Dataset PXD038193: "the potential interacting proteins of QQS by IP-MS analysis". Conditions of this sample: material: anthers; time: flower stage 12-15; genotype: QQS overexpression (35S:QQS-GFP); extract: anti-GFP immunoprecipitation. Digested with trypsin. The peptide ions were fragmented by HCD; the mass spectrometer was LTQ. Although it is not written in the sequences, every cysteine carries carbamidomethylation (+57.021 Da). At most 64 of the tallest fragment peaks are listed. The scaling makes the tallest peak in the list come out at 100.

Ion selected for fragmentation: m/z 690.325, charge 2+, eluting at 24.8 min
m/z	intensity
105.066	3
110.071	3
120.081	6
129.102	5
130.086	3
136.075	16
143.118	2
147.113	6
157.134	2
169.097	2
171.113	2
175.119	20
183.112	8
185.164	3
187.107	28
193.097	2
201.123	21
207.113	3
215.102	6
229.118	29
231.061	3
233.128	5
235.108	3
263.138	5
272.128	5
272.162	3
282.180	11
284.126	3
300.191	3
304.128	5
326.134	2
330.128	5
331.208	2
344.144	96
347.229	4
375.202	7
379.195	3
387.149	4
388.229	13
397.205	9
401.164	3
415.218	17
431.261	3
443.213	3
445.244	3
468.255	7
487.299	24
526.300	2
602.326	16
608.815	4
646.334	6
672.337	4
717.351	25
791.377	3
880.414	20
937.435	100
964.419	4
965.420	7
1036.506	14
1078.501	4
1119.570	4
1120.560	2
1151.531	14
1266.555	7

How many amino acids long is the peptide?
Residue count: 13.

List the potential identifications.
LDDVGYDDVGGVR
ID confidence: 0.99

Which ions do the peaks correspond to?
136.075 Imm-Y, 175.119 y1, 187.107 internal-DV-CO, 201.123 a2, 215.102 internal-DV, 229.118 b2, 231.061 internal-DD, 326.134 b3-H2O, 330.128 internal-DDV, 331.208 y3, 344.144 b3, 387.149 internal-DDVG, 388.229 y4, 415.218 a4, 443.213 b4, 487.299 y5, 602.326 y6, 717.351 y7, 880.414 y8, 937.435 y9, 1036.506 y10, 1151.531 y11, 1266.555 y12

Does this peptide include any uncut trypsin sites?
None were missed.

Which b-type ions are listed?
b2, b3 and b4.

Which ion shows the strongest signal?
The ion y9 accounts for m/z 937.435: the last 9 residues (GYDDVGGVR), charge 1+.